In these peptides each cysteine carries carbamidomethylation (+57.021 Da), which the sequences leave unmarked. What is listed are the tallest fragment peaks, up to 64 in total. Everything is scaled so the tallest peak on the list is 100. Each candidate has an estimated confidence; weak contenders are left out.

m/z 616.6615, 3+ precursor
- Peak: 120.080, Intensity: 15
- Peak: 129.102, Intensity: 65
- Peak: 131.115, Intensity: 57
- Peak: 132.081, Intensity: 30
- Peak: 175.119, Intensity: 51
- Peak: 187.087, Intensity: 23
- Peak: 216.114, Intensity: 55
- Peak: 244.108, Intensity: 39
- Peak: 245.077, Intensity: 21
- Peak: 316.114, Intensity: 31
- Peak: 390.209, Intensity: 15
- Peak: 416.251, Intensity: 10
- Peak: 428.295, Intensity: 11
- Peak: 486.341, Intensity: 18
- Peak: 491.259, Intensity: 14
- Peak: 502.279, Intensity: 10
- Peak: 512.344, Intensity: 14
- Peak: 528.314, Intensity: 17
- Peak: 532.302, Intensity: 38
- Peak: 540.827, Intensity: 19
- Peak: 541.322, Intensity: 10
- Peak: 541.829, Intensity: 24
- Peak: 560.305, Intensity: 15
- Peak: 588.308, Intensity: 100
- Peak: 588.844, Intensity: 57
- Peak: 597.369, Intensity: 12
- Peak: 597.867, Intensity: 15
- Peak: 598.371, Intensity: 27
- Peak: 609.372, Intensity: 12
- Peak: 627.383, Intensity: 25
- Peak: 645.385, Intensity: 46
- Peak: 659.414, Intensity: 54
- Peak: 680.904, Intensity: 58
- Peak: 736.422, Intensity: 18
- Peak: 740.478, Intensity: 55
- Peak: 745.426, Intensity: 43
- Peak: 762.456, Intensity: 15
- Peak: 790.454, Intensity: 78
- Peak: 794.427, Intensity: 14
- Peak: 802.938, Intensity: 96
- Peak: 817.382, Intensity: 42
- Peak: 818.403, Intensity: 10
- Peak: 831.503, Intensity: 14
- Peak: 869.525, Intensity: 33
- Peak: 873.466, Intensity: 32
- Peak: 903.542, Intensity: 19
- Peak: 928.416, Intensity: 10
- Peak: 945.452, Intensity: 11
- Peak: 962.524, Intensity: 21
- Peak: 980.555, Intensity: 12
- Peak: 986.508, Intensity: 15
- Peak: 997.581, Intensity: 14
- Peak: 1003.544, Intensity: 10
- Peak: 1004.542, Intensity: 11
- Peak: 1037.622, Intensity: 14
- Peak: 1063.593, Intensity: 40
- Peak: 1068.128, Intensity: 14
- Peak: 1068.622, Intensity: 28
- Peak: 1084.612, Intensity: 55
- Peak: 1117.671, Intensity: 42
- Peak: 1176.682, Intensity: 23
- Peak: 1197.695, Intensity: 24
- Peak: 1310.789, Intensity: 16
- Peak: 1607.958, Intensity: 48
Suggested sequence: GWDEALLTMSK[+28.0313]GEK[+28.0313]AR (0.80)
Peak labels:
mz,ion
802.94,y14 2+
680.90,y12 2+
588.84,y10 2+
216.11,a2
175.12,y1
645.39,y11 2+
745.43,y13 2+
1063.59,y9
244.11,b2
532.30,y9 2+
316.11,int. DEA
1176.68,y10
736.42,y13-H2O 2+
831.50,y7
794.43,y14-NH3 2+

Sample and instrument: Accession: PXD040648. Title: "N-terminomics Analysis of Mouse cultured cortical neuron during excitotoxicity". Sample source (organism): Mus musculus. Peptides were produced with trypsin as the protease. Instrument: LTQ Orbitrap (fragmentation by HCD).